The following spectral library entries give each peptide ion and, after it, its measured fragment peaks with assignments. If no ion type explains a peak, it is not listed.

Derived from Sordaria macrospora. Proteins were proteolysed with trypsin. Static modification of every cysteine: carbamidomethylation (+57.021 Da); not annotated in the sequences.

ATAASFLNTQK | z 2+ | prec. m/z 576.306
84.0817 10 (K-NH3 immonium)
86.0970 12 (L/I immonium)
115.0869 9 (internal-AA-CO)
120.0810 12 (F immonium)
129.1026 15 (y1-H2O)
143.0822 14 (internal-AA)
145.0973 58 (a2)
147.1133 9 (y1)
155.0816 60 (b2-H2O)
173.0921 60 (b2)
226.1189 94 (b3-H2O)
230.1134 6 (internal-TQ)
244.1292 28 (b3)
258.1464 10 (y2-NH3)
275.1693 5 (y2)
287.1724 7 (a4)
315.1665 12 (b4)
376.2191 22 (y3)
472.2510 10 (y4-H2O)
473.2341 5 (y4-NH3)
490.2632 34 (y4)
603.3466 51 (y5)
750.4182 43 (y6)
820.4143 5 (y7-NH3)
837.4477 100 (y7)
890.4708 5 (y8-H2O)
891.4579 5 (y8-NH3)
908.4856 54 (y8)
979.5218 53 (y9)
How sure: almost certain

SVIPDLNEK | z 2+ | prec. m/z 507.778
72.0799 11 (V immonium)
84.0447 2 (E-H2O immonium)
84.0811 3 (K-NH3 immonium)
86.0967 95 (L/I immonium)
87.0559 2 (N immonium)
102.0553 2 (E immonium)
129.1021 8 (y1-H2O)
147.1132 4 (y1)
159.1129 65 (a2)
187.1078 76 (b2)
213.0867 8 (internal-PD)
244.0929 1 (internal-NE)
258.1448 2 (y2-H2O)
276.1563 3 (y2)
300.1920 6 (b3)
326.1707 6 (internal-IPD)
358.1845 15 (y6++)
373.1724 4 (y3-NH3)
390.1982 9 (y3)
414.7267 1 (y7++)
440.2147 9 (internal-PDLN)
503.2828 21 (y4)
569.2566 10 (internal-PDLNE)
618.3096 10 (y5)
697.3491 3 (y6-H2O)
698.3363 5 (y6-NH3)
715.3618 100 (y6)
828.4509 15 (y7)
How sure: almost certain

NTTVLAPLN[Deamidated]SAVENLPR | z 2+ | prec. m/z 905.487
173.1280 5 (internal-TV-CO)
175.1196 4 (y1)
201.1230 4 (internal-TV)
216.0973 20 (b2)
272.1711 6 (y2)
299.1340 27 (b3-H2O)
314.2085 3 (internal-TVL)
317.1467 4 (b3)
398.2020 32 (b4-H2O)
416.2122 4 (b4)
499.2961 9 (y4)
529.2997 4 (b5)
582.3251 10 (b6-H2O)
885.4755 39 (y8)
1000.5024 20 (y9)
1210.6406 100 (y11)
1281.6650 16 (y12)
How sure: almost certain

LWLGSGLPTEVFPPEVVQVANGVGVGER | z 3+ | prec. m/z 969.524
258.1454 28 (internal-LGS)
300.1719 14 (b2)
324.1539 20 (internal-PPE)
361.1824 15 (y3)
423.2211 28 (internal-PPEV)
460.2473 10 (y4)
517.2736 36 (y5)
650.3501 26 (internal-PPEVVQ)
673.3612 28 (y7)
709.4094 14 (b7-H2O)
727.4086 24 (b7)
787.4022 40 (y8)
803.9285 27 (y16++)
858.4380 100 (y9)
957.4998 40 (y10)
1085.5604 42 (y11)
1184.6305 32 (y12)
1282.6670 12 (b12-H2O)
1283.6835 13 (y13)
1300.6742 34 (b12)
1494.7896 16 (b14)
1509.7805 37 (y15)
1606.8364 28 (y16)
How sure: highly likely